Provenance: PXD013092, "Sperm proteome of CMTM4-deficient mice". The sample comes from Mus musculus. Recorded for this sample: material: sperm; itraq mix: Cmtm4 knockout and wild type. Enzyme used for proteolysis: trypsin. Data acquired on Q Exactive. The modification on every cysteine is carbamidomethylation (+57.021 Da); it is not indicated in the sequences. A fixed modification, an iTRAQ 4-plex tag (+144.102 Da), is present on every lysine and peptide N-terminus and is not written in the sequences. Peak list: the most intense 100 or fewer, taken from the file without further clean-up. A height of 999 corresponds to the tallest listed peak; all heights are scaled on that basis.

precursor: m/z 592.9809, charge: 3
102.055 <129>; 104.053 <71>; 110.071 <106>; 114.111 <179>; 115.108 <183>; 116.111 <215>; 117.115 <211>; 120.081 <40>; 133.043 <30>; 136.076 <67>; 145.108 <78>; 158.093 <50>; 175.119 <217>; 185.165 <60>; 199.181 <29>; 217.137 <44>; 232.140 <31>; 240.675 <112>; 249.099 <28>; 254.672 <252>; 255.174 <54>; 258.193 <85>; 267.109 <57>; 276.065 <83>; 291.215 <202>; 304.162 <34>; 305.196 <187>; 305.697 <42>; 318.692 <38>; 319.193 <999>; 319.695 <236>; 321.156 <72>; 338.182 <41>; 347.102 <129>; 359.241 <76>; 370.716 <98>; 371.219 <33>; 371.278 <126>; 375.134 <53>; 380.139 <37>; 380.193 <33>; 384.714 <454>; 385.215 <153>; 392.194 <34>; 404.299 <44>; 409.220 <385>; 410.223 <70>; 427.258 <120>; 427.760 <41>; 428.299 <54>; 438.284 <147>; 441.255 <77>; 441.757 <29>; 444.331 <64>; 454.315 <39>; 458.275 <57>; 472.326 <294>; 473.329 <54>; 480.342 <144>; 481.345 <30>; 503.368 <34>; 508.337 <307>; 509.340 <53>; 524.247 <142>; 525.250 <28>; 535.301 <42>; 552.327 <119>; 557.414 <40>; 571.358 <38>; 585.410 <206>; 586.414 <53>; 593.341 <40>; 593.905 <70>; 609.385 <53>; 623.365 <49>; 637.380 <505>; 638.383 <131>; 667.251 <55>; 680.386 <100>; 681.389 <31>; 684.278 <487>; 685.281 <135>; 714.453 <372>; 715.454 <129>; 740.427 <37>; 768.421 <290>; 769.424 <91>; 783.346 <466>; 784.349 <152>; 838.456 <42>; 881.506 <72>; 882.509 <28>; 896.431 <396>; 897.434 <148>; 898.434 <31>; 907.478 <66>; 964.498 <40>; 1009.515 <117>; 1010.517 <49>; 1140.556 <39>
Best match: LLHEMILVCDAYR
Reliability: 0.99
Not ruled out: -
Modifications: only the fixed ones
Formula: C76[13C]3H129N20[15N]O21S2
Intensity explained: 72%
Protein: Coatomer subunit beta (Copb1, Q9JIF7)
Species: Mus musculus
Residues whose order the peaks leave open: none
Identified fragments:
- immonium E, 102.055
- immonium M, 104.053
- immonium H, 110.071
- reporter ion, 114.111
- reporter ion, 115.108
- reporter ion, 116.111
- reporter ion, 117.115
- immonium C(cam), 133.043
- immonium Y, 136.076
- whole tag, 145.108
- y1-NH3, 158.093
- y1, 175.119
- int(HE-H2O), 249.099
- b3^2, 254.672
- b3^2 M+1, 255.174
- b1, 258.193
- int(HE), 267.109
- int(CD), 276.065
- b4^2, 319.193
- b4^2 M+1, 319.695
- y2-NH3, 321.156
- y2, 338.182
- int(CDA), 347.102
- b2, 371.278
- int(VCD), 375.134
- int(LHE), 380.193
- b5^2, 384.714
- b5^2 M+1, 385.215
- y3-NH3, 392.194
- y3, 409.220
- y3 M+1, 410.223
- b6^2, 441.255
- b6^2 M+1, 441.757
- a3, 480.342
- a3 M+1, 481.345
- b3, 508.337
- b3 M+1, 509.340
- y4, 524.247
- y4 M+1, 525.250
- a4, 609.385
- b4, 637.380
- b4 M+1, 638.383
- y5-NH3, 667.251
- y5, 684.278
- y5 M+1, 685.281
- a5, 740.427
- b5, 768.421
- b5 M+1, 769.424
- y6, 783.346
- y6 M+1, 784.349
- b6, 881.506
- b6 M+1, 882.509
- y7, 896.431
- y7 M+1, 897.434
- y7 M+2, 898.434
- y8, 1009.515
- y8 M+1, 1010.517
- y9, 1140.556